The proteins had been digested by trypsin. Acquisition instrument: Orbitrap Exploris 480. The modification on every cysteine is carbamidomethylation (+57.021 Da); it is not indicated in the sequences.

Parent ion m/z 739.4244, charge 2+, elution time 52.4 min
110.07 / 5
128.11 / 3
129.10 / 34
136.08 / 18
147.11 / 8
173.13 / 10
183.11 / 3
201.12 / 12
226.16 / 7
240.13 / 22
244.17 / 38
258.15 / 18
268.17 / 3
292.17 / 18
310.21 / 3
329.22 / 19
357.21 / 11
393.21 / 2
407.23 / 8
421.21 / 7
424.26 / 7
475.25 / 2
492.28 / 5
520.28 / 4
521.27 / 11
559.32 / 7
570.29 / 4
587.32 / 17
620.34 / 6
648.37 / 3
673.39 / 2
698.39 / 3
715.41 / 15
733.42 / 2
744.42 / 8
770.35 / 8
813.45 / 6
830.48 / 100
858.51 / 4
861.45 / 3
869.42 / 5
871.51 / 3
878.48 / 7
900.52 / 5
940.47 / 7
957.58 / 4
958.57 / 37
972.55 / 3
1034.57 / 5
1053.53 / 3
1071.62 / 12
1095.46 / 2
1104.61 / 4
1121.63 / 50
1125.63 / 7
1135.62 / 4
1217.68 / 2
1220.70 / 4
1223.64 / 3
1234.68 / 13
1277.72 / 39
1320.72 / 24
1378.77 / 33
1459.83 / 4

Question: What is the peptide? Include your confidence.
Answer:
1. VTGVYKPLVNYPK	firm, 99%

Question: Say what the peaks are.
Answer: y1-H2O+ (129.10) | imm. Y (136.08) | y1+ (147.11) | a2+ (173.13) | b2-H2O+ (183.11) | b2+ (201.12) | y2-H2O+ (226.16) | b3-H2O+ (240.13) | y2+ (244.17) | b3+ (258.15) | YK internal (292.17) | PLV internal (310.21) | a4+ (329.22) | b4+ (357.21) | y3+ (407.23) | TGVY internal (421.21) | PLVN internal (424.26) | a5+ (492.28) | b5+ (520.28) | y4+ (521.27) | PLVNY internal (587.32) | y5+ (620.34) | b6+ (648.37) | y6+ (733.42) | y7-NH3+ (813.45) | y7+ (830.48) | b8+ (858.51) | b9+ (957.58) | y8+ (958.57) | b10+ (1071.62) | y9-NH3+ (1104.61) | y9+ (1121.63) | y10+ (1220.70) | b11+ (1234.68) | y11+ (1277.72) | y12+ (1378.77)

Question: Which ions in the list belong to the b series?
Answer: b2, b3, b4, b5, b6, b8, b9, b10 and b11.

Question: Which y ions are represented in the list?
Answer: y1, y2, y3, y4, y5, y6, y7, y8, y9, y10, y11 and y12.